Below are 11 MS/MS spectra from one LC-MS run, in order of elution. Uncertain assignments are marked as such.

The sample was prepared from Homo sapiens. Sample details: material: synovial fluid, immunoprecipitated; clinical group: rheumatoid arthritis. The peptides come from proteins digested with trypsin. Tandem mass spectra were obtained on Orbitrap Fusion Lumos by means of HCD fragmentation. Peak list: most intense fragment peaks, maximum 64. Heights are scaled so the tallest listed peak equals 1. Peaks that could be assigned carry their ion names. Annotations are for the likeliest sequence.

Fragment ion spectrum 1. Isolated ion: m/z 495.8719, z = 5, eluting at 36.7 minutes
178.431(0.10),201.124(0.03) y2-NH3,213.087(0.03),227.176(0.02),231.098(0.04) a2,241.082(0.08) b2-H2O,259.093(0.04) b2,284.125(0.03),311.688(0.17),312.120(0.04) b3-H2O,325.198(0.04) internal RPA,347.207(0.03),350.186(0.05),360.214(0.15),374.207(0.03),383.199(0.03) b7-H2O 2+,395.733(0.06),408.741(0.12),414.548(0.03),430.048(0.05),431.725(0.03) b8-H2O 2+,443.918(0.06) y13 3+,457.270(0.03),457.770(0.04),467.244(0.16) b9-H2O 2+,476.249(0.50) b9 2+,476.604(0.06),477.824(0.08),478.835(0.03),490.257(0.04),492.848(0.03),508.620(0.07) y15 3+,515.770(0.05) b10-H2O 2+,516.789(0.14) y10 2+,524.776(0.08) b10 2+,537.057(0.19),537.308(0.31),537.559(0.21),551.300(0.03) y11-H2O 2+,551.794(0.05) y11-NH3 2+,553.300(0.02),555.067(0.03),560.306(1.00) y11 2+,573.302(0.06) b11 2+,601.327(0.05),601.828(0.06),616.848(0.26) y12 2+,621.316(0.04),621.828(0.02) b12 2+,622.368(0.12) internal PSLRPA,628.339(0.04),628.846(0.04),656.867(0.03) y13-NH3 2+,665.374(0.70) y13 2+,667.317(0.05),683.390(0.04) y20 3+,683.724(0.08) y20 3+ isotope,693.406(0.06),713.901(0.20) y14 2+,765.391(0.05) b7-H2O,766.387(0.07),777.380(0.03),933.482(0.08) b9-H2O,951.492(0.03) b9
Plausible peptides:
1. EEAPSLRPAPPPISGGGYRARPAK with an M+1 precursor [0.90]
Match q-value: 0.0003 | Taxon: Homo sapiens

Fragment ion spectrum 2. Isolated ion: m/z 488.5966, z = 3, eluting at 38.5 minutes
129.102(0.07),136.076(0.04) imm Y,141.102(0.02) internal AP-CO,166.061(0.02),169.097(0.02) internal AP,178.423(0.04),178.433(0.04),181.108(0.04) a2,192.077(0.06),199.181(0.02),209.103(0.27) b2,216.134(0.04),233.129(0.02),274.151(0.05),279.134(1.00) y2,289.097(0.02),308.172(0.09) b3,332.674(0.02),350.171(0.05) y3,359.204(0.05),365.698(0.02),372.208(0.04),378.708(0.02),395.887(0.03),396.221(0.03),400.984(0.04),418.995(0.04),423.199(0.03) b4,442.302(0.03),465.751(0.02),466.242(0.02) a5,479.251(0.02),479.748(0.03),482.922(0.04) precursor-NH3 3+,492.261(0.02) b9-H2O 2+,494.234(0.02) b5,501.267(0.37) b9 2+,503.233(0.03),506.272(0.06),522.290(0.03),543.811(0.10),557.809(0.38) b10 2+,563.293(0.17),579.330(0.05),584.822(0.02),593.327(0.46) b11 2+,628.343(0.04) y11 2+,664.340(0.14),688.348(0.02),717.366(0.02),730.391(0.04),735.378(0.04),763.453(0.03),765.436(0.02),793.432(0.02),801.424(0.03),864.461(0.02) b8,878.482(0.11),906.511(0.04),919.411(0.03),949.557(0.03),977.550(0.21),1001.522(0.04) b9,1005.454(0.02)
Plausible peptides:
1. AHVDALRTHLAPY [0.99]
Mass error: -0.1 ppm | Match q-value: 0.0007 | Taxon: Homo sapiens

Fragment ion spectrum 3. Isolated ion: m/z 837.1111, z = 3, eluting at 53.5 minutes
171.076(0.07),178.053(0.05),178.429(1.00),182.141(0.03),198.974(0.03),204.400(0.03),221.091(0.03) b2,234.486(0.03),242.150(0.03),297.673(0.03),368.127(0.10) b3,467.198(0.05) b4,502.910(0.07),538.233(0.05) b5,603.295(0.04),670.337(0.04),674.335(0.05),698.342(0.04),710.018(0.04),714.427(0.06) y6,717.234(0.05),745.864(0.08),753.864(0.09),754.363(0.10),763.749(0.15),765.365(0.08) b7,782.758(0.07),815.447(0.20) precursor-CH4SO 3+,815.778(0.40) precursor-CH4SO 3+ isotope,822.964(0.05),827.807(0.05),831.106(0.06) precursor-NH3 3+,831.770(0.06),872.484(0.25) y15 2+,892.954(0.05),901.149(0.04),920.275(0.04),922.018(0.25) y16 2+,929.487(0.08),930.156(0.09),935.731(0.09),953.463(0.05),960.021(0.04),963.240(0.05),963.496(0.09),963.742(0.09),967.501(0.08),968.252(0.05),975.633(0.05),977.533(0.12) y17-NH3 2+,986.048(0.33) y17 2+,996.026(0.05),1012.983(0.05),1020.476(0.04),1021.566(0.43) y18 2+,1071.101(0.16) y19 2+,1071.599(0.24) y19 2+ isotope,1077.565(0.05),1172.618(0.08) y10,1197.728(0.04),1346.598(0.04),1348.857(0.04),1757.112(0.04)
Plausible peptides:
1. YGM[Oxidation]VAQVTQTLKLEDTPKINSR with an M+1 precursor [0.90]
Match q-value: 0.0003 | Taxon: Homo sapiens

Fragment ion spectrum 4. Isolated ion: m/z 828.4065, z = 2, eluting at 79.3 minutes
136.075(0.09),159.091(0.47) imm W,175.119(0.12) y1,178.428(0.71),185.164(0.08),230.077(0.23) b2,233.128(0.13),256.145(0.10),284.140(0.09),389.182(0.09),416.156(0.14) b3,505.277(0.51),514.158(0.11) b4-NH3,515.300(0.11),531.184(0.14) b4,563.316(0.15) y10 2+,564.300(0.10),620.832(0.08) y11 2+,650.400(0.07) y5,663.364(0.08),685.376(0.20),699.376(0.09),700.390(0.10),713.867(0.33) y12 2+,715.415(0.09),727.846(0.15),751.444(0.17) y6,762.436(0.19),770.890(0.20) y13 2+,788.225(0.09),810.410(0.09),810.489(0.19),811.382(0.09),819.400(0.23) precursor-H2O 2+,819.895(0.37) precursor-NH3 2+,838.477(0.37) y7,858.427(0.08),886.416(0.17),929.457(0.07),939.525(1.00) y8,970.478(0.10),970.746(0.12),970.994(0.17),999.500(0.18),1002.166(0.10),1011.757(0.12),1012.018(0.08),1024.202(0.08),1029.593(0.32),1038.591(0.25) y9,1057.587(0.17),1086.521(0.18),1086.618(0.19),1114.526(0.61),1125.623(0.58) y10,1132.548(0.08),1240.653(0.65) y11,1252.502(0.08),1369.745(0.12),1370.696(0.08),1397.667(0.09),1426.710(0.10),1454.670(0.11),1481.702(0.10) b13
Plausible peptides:
1. DNWDSVTSTFSKLR [0.99]
Mass error: +2.0 ppm | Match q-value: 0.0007 | Taxon: Homo sapiens

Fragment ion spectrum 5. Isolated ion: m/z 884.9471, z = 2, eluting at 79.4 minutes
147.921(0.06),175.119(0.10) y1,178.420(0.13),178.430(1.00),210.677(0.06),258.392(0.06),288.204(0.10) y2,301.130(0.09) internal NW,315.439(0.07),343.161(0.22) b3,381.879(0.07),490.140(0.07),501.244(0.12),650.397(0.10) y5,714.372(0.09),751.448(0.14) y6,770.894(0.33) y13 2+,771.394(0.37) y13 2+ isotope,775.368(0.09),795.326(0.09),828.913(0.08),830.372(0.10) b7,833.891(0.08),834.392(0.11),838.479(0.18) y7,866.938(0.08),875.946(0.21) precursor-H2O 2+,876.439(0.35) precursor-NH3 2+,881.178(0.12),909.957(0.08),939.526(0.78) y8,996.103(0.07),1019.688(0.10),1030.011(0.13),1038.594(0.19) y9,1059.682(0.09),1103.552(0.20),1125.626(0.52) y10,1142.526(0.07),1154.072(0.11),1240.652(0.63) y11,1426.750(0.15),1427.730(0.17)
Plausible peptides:
1. LDNWDSVTSTFSKLR [0.99]
Mass error: +0.3 ppm | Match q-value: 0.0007 | Taxon: Homo sapiens

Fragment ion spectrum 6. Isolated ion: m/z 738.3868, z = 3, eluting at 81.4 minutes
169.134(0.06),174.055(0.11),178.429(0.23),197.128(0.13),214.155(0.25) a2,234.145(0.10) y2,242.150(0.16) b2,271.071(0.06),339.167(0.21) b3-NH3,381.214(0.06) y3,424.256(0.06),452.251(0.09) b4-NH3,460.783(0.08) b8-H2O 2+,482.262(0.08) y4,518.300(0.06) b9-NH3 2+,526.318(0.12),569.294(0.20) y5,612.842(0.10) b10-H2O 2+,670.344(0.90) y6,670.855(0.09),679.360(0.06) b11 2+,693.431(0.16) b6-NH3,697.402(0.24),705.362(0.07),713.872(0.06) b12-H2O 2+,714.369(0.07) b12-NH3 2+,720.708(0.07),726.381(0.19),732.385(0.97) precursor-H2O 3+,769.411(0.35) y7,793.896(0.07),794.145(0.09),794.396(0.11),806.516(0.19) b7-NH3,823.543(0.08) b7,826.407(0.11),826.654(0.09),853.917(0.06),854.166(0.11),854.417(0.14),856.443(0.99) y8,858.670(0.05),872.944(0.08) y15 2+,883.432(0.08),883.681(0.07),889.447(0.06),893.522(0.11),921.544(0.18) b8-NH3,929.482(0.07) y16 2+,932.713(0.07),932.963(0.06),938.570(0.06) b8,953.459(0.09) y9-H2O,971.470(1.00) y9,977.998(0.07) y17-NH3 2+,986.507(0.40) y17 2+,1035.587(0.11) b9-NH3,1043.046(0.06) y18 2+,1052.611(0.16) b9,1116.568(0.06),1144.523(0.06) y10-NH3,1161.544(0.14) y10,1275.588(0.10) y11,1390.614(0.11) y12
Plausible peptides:
1. QLNLKLLDNW[Trp->Kynurenin]DSVTSTFSK [0.90]
Mass error: +0.5 ppm | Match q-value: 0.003 | Taxon: Homo sapiens

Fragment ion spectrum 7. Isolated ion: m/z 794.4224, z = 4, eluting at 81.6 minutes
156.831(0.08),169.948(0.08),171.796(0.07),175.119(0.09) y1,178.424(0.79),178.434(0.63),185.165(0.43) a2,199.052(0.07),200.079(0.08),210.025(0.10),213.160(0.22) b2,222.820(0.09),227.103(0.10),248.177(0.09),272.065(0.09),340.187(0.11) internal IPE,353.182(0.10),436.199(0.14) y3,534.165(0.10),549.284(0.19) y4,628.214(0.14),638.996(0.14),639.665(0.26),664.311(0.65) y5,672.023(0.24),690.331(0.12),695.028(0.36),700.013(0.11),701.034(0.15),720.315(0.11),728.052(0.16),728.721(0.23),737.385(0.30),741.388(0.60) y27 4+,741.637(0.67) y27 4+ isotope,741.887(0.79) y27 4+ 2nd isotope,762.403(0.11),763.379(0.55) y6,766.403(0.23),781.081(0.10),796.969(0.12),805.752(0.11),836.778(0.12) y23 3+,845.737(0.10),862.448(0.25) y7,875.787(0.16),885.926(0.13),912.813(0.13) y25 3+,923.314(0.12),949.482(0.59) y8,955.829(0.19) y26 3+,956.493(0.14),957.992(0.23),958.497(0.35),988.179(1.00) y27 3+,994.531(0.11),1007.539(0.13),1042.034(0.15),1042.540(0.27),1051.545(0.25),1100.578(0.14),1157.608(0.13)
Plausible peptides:
1. VIPELN[Deamidated]GKLTGM[Oxidation]AFRVPTANVSVVDLTC[Carbamidomethyl]R [0.55]
2. VIPELNGKLTGM[Oxidation]AFR[Deamidated]VPTANVSVVDLTC[Carbamidomethyl]R [0.20]
3. VIPELNGKLTGM[Oxidation]AFRVPTAN[Deamidated]VSVVDLTC[Carbamidomethyl]R [0.10]
Taxon: Homo sapiens

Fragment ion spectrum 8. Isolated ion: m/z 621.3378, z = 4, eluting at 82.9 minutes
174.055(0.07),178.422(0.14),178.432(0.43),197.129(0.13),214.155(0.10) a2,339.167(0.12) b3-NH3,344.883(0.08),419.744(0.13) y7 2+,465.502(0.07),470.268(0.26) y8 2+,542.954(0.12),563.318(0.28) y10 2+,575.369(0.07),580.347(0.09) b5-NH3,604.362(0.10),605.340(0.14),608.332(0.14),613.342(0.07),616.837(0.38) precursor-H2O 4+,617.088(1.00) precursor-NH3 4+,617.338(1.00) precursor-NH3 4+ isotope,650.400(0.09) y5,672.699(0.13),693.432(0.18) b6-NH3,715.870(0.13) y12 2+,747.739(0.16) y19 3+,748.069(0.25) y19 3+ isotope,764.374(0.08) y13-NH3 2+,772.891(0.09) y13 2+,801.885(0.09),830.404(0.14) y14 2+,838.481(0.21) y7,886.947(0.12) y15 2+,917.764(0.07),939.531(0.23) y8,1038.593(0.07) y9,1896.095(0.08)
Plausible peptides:
1. QLNLKLLDNW[Trp->Kynurenin]DSVTSTFSKLR [0.85]
Mass error: -0.3 ppm | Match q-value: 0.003 | Taxon: Homo sapiens

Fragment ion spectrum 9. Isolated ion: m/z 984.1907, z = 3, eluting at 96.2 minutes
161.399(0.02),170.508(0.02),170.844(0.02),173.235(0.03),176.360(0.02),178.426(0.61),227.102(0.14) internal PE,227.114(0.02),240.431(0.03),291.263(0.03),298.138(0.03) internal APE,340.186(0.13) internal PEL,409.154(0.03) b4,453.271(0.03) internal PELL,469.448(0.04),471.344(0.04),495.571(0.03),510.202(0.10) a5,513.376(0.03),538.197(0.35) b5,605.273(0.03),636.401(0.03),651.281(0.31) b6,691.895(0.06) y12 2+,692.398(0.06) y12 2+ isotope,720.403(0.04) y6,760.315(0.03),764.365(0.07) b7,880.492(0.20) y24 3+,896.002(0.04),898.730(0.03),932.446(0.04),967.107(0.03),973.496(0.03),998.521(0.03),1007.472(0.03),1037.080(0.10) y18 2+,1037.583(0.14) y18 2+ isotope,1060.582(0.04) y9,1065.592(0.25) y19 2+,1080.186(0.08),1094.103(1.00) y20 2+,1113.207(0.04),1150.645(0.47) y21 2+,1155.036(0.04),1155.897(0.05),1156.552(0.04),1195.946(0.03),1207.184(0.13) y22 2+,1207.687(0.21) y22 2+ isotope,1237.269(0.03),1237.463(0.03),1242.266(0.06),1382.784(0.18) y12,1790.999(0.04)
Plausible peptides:
1. C[Pyro-carbamidomethyl]PAPELLGGPSVFLFPPKPKDTLMISR [0.35]

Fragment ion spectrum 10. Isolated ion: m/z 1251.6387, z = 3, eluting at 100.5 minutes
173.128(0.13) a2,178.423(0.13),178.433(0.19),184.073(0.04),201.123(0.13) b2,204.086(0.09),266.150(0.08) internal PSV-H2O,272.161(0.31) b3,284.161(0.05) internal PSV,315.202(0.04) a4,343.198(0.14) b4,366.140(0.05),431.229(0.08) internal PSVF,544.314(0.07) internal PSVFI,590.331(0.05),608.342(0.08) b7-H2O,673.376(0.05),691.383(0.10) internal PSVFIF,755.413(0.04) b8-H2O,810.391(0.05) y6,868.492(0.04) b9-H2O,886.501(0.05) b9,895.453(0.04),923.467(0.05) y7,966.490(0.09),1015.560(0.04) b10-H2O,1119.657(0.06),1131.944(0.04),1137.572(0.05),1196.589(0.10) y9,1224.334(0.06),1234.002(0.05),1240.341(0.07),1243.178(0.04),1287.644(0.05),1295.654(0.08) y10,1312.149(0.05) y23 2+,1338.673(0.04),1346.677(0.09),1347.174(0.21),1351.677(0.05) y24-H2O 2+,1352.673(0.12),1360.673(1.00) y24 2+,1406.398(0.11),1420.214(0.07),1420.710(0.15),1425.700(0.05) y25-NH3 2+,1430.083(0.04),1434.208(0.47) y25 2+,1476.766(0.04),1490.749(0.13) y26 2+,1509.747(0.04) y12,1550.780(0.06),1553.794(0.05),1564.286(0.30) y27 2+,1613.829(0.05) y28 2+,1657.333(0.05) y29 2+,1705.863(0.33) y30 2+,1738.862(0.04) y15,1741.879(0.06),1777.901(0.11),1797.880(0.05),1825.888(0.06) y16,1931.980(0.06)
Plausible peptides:
1. TVAAPSVFIFPPSDEQLKSGTAS[Formyl]VVC[Carbamidomethyl]LLNNFYPR [0.80]
2. TVAAPSVFIFPPSDEQLKSGT[Formyl]ASVVC[Carbamidomethyl]LLNNFYPR [0.05]

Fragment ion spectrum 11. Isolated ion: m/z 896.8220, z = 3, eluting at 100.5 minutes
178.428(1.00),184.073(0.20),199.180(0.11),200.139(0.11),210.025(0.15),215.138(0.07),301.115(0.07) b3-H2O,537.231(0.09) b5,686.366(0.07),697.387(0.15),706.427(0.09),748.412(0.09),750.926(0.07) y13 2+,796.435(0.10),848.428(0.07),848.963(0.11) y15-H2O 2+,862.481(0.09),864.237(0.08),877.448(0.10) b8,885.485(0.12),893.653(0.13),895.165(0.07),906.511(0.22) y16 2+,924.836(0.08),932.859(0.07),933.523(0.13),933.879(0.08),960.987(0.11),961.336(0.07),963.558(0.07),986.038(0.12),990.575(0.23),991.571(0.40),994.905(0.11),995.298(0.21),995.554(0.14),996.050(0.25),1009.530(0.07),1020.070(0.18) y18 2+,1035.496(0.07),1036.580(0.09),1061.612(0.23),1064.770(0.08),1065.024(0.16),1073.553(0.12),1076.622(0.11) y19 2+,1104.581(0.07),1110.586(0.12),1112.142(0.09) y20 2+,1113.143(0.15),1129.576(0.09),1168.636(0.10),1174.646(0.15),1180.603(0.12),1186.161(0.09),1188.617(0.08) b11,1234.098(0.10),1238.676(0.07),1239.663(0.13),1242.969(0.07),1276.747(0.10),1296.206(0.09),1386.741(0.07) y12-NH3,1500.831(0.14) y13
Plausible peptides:
1. [Carbamyl]-TSSFALNLPTLPEVKFPEVDVLTK [0.35]